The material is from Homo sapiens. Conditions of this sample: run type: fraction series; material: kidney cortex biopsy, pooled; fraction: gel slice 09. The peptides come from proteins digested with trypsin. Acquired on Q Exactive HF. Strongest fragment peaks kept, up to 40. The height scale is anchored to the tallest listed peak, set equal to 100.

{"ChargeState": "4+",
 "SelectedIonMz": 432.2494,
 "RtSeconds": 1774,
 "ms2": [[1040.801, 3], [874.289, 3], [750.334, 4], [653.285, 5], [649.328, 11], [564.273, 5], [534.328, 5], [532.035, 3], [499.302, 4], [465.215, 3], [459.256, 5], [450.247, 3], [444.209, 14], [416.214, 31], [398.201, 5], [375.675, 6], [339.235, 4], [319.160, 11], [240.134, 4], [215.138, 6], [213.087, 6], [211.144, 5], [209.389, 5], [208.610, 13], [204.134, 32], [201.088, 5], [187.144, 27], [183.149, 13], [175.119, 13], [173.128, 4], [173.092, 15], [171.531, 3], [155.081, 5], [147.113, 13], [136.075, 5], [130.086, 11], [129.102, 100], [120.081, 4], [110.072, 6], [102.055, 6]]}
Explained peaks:
mz,ion
147.113,y1
204.134,y2
319.160,y3
416.214,y4
208.610,y4 2+
534.328,y10 2+
201.088,b2
444.209,b4
129.102,y1-H2O
130.086,y1-NH3
398.201,y4-H2O
173.092,a2
459.256,internal KDSK
102.055,imm E
Sequence: AEKDSKPIKVTLPDGK 90%
Calculated mass: 1724.9672 Da
Mass error: +0.7 ppm
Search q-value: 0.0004
Protein match: Threonine--tRNA ligase 1, cytoplasmic (TARS1, P26639)
Location: 76-91
Protein's organism: Homo sapiens
Order not fixed by the main ion series: A1-E2, K3-D4, S5-K6, P7-L12